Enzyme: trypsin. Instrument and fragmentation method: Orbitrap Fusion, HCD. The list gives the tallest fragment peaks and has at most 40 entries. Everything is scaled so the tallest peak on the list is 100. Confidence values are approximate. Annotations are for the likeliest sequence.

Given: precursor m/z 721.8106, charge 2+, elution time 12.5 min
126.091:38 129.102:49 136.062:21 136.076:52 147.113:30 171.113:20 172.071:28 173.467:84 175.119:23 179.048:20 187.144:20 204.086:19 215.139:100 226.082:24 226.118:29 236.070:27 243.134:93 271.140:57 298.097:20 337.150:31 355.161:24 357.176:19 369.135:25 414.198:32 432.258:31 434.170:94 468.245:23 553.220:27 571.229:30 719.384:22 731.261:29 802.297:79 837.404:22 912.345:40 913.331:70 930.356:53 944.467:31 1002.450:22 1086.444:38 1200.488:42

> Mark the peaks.
179.048 -> y1 +C[+57.0215], 236.070 -> y2 +G, 434.170 -> y4 +PT, 571.229 -> y5 +H, 731.261 -> y6 +C[+57.0215], 802.297 -> y7 +A, 930.356 -> y8 +Q, 1086.444 -> y10 +GV, 1200.488 -> y11 +N, 243.134 -> b2 +IE, 357.176 -> b3 +N, 414.198 -> b4 +G, 553.220 -> y5-H2O, 912.345 -> y8-H2O, 913.331 -> y8-NH3, 215.139 -> a2, 172.071 -> internal NG, 271.140 -> internal NGV, 298.097 -> internal C[+57.0215]H, 369.135 -> internal AC[+57.0215]H

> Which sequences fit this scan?
IENGVQAC[+57.0215]HPTGC[+57.0215] (prob. 0.99)

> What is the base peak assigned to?
The signal at m/z 215.139 corresponds to a2, namely the first 2 residues (IE), charge 1+, minus CO.

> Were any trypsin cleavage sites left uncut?
None.

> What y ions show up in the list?
y1, y2, y4, y5, y6, y7, y8, y10 and y11.

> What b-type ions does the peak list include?
b2, b3 and b4.